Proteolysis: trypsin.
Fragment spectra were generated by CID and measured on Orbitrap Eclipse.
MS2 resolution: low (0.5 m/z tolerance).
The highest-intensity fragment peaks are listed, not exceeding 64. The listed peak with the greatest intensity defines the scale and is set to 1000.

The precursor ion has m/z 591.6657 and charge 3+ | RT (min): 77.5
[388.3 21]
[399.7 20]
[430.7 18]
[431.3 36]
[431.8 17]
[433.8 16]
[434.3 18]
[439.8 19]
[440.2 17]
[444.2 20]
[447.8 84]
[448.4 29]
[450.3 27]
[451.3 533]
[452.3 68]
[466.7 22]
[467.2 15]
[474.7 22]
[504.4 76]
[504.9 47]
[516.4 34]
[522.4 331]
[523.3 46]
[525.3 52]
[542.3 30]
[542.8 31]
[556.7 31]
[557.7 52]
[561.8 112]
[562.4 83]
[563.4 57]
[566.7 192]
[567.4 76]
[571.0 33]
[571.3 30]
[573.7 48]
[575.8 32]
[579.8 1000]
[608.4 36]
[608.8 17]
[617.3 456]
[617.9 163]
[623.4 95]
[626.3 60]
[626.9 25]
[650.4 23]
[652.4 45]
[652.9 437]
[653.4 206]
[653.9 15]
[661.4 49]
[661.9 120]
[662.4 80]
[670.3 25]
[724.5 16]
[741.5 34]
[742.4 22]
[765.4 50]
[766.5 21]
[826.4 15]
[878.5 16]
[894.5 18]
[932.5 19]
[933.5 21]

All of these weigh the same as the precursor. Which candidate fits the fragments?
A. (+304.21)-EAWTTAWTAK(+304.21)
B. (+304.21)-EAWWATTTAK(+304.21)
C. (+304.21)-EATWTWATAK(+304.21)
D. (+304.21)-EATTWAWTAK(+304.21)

The answer is B.

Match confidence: high, 99%
Peak annotations: {"451.3": "y1", "452.3": "y1 isotope", "522.4": "y2", "523.3": "y2 isotope", "566.7": "b7-H2O 2+", "617.3": "b8-H2O 2+", "623.4": "y3", "652.9": "b9-H2O 2+", "670.3": "y9 2+"}